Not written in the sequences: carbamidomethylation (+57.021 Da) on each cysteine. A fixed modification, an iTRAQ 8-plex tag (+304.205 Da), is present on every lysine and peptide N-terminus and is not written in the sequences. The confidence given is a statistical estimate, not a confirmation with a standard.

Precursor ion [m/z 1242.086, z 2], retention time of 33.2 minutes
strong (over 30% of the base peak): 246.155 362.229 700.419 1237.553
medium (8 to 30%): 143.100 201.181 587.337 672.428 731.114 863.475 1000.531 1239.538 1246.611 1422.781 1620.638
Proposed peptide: GPQLFH[+15.9949]MDPSGTFVQCDAR
Confidence in the match: 50%
Next best: GPQLFHM[+15.9949]DPSGTFVQCDAR, probability 35%
Measured neutral mass: 2482.157 Da
Ions assigned for the first candidate:
y2: 246.155
y11: 1237.553
b1: 362.229
b3: 587.337
b4: 700.419
b6: 1000.531
b8: 1246.611
a4: 672.428

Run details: enzyme=trypsin. These spectra were measured on Q Exactive.